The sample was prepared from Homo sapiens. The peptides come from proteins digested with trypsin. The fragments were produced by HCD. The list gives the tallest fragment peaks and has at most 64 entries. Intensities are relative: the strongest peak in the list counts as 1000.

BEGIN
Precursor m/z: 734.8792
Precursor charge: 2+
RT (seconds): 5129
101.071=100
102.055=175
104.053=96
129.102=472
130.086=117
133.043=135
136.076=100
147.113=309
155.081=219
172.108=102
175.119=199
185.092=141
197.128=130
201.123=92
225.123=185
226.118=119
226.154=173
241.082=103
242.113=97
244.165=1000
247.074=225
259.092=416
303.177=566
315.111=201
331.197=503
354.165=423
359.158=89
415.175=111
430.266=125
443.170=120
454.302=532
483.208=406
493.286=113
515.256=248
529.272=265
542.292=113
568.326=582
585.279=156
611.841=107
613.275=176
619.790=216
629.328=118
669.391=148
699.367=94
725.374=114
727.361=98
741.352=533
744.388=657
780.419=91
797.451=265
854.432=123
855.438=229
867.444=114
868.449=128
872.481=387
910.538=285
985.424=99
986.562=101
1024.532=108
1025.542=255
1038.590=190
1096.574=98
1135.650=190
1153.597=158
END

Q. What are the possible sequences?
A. MDSPGALQTNPPLK - 90%; alternatively MDSPGALQTNPLPK - 5%

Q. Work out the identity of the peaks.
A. {"immonium Q": 101.071, "immonium M": 104.053, "y1-H2O+": 129.102, "y1-NH3+": 130.086, "y1+": 147.113, "int(PGA)": 226.118, "int(SPG)": 242.113, "b2+": 247.074, "y4+": 454.302, "y11++": 568.326, "y12++": 611.841, "y6+": 669.391, "y7-NH3+": 780.419, "y7+": 797.451, "y8+": 910.538, "y10+": 1038.590, "y11+": 1135.650}

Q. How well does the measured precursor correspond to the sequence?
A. theoretical_mz=734.8769; error=+3.2 ppm.

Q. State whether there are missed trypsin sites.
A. None were missed.

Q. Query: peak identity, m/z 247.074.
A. That's b2+ at m/z 247.074, in other words the first 2 residues (MD), charge 1+.

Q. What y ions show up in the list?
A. y1, y4, y6, y7, y8, y10, y11 and y12.